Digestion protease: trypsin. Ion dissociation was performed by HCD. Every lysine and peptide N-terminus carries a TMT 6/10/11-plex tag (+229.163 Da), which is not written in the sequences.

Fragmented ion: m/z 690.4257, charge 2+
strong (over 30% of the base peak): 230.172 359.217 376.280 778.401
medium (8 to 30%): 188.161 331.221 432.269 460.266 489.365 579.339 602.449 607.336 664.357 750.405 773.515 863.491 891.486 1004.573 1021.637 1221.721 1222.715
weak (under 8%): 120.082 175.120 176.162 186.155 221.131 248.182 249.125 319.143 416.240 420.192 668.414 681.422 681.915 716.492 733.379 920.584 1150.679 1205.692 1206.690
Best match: ETFGNIIK (confidence 0.99)
Modifications: only the fixed ones
Calculated mass: 1378.8226 Da
Precursor mass error: +10.3 ppm
Share of listed intensity explained: 85%
Backbone bonds with an ion: 7 of 7
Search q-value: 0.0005
Neutral mass: 1378.837 Da
Stretches of unproven order: none
Peak assignments: 120.082 (Imm-F) | 221.131 (internal TF-CO) | 230.172 (whole tag) | 249.125 (internal TF) | 319.143 (internal FGN) | 331.221 (a1) | 359.217 (b1) | 376.280 (y1) | 420.192 (internal TFGN) | 432.269 (a2) | 460.266 (b2) | 489.365 (y2) | 579.339 (a3) | 602.449 (y3) | 607.336 (b3) | 664.357 (b4) | 681.422 (parent-H2O^2+) | 681.915 (parent-NH3^2+) | 716.492 (y4) | 750.405 (a5) | 773.515 (y5) | 778.401 (b5) | 863.491 (a6) | 891.486 (b6) | 920.584 (y6) | 1004.573 (b7) | 1021.637 (y7)